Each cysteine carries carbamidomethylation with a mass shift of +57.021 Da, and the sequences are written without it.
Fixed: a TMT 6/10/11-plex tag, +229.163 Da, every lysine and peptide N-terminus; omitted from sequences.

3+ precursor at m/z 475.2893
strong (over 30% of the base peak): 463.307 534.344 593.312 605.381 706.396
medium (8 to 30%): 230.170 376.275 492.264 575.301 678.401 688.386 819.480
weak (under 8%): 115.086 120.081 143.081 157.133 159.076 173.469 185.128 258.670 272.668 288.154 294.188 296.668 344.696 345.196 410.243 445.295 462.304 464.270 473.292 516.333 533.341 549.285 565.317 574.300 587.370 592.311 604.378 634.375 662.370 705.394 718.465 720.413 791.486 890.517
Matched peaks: intact tag = 230.170 | y1 = 376.275 | y6^2+ = 410.243 | y3-NH3 = 473.292 | b3-H2O = 587.370 | b3 = 605.381 | b4 = 720.413 | y6 = 819.480
Sequence: IYVDLTGGK (75%)

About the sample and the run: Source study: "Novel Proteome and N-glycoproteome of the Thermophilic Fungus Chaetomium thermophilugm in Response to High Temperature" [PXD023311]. The sample was prepared from Thermochaetoides thermophila. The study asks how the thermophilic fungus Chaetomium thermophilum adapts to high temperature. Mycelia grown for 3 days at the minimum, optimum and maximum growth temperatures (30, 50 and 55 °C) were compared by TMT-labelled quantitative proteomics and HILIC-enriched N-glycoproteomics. Sample conditions: strain: CGMCC 3.17990; material: mycelium; medium: CCM medium; time: 3 days growth; temperature: 30, 50 and 55 °C mixed in one TMT set; fraction: 15. Digestion of the proteins employed trypsin. Instrument used: Q Exactive Plus. Fragmentation used: HCD.